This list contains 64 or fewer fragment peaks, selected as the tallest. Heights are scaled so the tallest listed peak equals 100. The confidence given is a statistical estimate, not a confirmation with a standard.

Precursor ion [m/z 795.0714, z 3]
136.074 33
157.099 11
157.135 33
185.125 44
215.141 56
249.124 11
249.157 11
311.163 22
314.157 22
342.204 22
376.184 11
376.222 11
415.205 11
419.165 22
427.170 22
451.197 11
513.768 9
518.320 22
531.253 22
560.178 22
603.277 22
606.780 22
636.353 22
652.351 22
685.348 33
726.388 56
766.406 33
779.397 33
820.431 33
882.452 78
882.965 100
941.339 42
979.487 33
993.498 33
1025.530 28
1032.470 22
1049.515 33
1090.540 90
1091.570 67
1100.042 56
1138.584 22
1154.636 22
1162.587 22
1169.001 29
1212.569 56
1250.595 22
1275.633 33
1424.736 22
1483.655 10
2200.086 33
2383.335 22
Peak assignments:
* 820.43 = y7
* 1049.52 = y9 +ND
* 1212.57 = y10 +Y
* 606.78 = y10++
* 1424.74 = y12 +IV
* 882.45 = y15++ +PIE
* 1100.04 = y19++
* 185.13 = b2 +AL
* 1032.47 = y9-NH3
* 603.28 = b6-NH3
* 157.14 = a2
* 376.22 = int. IVY
* 136.07 = immonium Y
Possible identities:
#1 ALGNTYPIEIVYNDDISKETK (0.90)
Elemental formula: C106H167N25O37 | Calculated monoisotopic mass: 2382.1955 Da | Mass error: -1.3 ppm | Share of listed intensity explained: 29% | Cleavages seen: 6 of 20 | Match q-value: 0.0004 | Precursor neutral mass: 2382.192 Da

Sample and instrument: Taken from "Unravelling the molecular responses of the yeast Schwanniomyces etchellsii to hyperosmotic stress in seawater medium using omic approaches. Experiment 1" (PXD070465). The sample: organism: Schwanniomyces etchellsii; strain: CECT 11406; material: yeast cells. The protease here was trypsin. Mass spectrometer used: TripleTOF 6600+.